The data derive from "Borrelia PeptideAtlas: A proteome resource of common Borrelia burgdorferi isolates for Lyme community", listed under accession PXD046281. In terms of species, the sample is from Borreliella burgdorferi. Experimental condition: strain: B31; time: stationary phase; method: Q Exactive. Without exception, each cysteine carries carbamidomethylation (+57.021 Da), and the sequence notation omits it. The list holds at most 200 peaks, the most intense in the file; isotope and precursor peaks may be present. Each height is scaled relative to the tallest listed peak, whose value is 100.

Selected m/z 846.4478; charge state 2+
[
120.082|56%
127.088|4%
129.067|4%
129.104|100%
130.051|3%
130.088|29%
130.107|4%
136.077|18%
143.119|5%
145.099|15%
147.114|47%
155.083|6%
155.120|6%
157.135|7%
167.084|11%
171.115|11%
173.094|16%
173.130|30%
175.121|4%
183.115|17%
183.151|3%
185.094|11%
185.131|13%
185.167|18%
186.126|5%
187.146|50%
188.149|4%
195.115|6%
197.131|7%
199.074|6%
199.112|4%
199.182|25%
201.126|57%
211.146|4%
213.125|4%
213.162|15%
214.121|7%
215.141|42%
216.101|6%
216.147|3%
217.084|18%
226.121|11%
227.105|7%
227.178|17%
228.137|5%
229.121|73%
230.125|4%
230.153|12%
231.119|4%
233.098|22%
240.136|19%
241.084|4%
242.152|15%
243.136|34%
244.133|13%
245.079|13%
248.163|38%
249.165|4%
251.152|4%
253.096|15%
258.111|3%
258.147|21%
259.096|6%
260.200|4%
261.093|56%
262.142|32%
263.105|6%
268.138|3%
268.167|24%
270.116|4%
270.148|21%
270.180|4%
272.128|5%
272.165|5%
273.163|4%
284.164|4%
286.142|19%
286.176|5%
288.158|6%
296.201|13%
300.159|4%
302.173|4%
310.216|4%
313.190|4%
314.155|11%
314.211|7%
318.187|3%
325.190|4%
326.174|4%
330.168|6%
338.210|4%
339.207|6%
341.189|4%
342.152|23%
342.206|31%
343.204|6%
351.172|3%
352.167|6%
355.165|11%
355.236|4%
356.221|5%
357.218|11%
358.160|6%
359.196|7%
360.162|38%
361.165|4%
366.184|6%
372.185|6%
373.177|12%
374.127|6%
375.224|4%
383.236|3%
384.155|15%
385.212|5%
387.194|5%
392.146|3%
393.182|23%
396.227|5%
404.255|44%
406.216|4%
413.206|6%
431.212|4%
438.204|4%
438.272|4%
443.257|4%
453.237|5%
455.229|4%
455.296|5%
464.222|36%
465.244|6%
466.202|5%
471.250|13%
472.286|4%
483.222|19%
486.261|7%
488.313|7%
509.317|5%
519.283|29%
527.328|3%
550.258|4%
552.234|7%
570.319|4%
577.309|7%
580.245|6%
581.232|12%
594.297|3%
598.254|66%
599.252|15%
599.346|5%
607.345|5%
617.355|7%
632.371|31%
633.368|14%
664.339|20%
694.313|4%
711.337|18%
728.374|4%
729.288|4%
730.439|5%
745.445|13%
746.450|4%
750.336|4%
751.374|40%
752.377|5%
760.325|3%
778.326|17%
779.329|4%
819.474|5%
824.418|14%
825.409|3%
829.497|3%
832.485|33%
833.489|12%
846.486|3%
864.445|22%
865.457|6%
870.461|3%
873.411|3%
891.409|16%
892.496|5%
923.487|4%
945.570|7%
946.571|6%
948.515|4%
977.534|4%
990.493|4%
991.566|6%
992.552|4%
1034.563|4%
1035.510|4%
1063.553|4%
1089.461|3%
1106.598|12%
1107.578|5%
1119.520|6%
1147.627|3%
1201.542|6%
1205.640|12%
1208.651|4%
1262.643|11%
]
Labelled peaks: none
Sequence: none found